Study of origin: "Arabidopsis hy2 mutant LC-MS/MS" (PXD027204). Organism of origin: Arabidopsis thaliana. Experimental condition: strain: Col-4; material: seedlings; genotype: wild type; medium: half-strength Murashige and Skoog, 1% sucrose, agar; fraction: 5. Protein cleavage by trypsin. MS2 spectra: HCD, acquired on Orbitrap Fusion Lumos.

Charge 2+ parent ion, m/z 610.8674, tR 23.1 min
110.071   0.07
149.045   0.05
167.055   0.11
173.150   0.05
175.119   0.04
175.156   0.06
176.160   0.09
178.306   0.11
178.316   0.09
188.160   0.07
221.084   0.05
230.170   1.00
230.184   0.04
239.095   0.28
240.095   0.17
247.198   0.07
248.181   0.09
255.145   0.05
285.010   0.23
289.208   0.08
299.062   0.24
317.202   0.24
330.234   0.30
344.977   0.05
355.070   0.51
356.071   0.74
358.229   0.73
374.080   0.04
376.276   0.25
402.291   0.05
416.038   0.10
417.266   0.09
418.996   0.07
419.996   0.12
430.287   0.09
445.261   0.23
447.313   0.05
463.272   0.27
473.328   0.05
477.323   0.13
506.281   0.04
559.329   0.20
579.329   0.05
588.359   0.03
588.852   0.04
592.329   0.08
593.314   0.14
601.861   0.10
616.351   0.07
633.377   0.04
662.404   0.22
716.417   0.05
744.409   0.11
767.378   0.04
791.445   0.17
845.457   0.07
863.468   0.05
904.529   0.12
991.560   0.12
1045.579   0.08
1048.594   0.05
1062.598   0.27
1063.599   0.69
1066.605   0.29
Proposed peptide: (+229.16)-SIEGQTK(+229.16) - secure, 99%
Mods: a TMT 6/10/11-plex tag on the N-terminus and a TMT 6/10/11-plex tag on K7 | Chemical formula: C47[13C]8H95N11[15N]2O17 | Calculated monoisotopic mass: 1219.7178 Da | Precursor mass error: +2.0 ppm | Matched intensity: 29% | Source protein: PHD finger protein ALFIN-LIKE 1 (AL1, Q9FFF5) | Residues: 160-166 | Taxon: Arabidopsis thaliana | Measured neutral mass: 1219.720 Da
Annotation:
m/z 376.276: y1 +K(+229.16)
m/z 477.323: y2 +T
m/z 662.404: y4 +GQ
m/z 791.445: y5 +E
m/z 904.529: y6 +I
m/z 317.202: b1 +(+229.16)-S
m/z 430.287: b2 +I
m/z 559.329: b3 +E
m/z 616.351: b4 +G
m/z 744.409: b5 +Q
m/z 845.457: b6 +T
m/z 588.359: y3-NH3
m/z 289.208: a1
m/z 402.291: a2
m/z 716.417: a5
m/z 601.861: precursor-H2O^2+
m/z 230.170: intact tag